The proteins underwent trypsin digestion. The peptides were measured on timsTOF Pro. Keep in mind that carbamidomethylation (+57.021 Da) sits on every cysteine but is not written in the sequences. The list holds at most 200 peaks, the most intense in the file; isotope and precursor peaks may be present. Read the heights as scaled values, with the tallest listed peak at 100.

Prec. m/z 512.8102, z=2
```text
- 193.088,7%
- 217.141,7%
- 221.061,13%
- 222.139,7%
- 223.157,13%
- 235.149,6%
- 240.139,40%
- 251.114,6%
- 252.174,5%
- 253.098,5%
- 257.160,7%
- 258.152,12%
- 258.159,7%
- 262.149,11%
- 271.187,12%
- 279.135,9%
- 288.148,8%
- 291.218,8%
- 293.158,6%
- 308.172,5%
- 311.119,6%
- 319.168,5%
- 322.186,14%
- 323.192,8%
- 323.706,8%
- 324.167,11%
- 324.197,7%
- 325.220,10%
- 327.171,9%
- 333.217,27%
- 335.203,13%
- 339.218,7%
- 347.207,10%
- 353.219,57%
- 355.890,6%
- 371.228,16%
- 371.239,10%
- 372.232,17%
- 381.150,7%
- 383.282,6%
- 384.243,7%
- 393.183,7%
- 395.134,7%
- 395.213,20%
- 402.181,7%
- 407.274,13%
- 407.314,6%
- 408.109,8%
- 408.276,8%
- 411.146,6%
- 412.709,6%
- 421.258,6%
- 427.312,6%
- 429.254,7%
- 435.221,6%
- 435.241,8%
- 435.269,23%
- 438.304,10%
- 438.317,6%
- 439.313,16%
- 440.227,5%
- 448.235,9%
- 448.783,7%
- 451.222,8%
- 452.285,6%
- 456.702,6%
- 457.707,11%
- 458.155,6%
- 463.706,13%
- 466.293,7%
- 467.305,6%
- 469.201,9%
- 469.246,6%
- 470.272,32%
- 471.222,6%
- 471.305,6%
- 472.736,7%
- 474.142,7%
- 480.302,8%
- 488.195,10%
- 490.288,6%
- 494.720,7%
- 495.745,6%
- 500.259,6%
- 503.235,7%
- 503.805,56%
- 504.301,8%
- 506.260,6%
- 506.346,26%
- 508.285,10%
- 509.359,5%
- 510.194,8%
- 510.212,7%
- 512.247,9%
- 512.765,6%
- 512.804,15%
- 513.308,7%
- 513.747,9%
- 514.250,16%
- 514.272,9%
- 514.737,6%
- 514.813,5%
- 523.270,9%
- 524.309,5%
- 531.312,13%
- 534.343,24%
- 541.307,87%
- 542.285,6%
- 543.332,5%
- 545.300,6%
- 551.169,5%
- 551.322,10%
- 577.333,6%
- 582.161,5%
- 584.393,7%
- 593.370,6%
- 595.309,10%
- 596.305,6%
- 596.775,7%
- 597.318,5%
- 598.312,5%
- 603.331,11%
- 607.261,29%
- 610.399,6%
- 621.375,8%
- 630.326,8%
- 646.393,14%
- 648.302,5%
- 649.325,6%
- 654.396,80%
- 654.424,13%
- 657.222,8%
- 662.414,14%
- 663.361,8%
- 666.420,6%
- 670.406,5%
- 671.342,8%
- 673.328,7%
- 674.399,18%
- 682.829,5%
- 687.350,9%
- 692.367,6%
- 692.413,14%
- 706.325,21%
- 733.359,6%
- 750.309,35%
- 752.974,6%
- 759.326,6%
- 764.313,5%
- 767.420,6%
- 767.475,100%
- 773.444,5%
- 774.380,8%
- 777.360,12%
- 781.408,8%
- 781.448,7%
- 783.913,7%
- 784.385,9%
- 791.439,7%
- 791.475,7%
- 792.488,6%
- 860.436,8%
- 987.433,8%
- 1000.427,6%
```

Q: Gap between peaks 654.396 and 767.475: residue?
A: Subtraction gives 113.079, which matches the residue mass of leucine or isoleucine (L/I) (113.084).

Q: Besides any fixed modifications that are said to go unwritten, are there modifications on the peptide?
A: No modification to report.

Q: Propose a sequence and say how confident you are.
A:
1) EKLIAHVSK (0.99)

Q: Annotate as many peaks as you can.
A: b2-H2O = 240.139; y5-H2O(2+) = 262.149; internal AHV = 308.172; internal IAH = 322.186; internal HVS = 324.167; y3 = 333.217; b3-H2O = 353.219; b3 = 371.228; y7(2+) = 384.243; internal IAHV = 421.258; internal LIAH = 435.269; b4-H2O = 466.293; y4 = 470.272; parent-H2O(2+) = 503.805; parent-NH3(2+) = 504.301; y5 = 541.307; y6 = 654.396; b6-H2O = 674.399; b6 = 692.413; y7 = 767.475; b7 = 791.475